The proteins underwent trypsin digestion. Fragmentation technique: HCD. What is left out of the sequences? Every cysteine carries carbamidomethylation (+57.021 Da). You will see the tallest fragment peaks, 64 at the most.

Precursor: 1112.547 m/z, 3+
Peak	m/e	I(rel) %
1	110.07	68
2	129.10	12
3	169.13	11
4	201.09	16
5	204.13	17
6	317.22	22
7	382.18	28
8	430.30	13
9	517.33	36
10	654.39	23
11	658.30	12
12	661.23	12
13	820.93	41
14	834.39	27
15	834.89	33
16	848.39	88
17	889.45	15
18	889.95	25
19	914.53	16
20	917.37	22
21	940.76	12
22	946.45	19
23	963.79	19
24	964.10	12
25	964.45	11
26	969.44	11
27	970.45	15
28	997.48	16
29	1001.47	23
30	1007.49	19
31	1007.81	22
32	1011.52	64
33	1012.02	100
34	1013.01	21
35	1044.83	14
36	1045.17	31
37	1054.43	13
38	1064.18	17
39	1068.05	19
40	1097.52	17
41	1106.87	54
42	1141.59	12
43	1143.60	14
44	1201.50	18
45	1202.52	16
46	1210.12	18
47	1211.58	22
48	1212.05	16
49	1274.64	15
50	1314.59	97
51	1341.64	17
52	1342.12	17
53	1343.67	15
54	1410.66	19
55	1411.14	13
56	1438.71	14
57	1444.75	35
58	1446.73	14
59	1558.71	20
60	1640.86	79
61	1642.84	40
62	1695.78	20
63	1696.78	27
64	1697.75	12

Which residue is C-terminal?
Lysine, symbol K.

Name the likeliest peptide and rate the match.
AESDEEKQHFIPFHPVTAENDFLHSLLGK
Estimated confidence: very strong
Close rivals: none

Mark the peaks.
110.07: imm(H)
129.10: y1-H2O+
201.09: b2+
204.13: y2+
317.22: y3+
382.18: PFH internal
430.30: y4+
517.33: y5+
654.39: y6+
661.23: b6+
820.93: y15++
848.39: b14++
889.45: y16++
889.95: y16++ iso1
914.53: y8+
917.37: b8+
946.45: b16++
1011.52: y18++
1012.02: y18++ iso1
1054.43: b9+
1068.05: y19++
1106.87: p-NH3+++
1141.59: y20++
1143.60: y10+
1201.50: b10+
1202.52: b21-H2O++
1210.12: y21++
1314.59: b11+
1341.64: b23++
1343.67: y12+
1444.75: y13+
1558.71: b13+
1640.86: y15+
1695.78: b14+
1696.78: b14+ iso1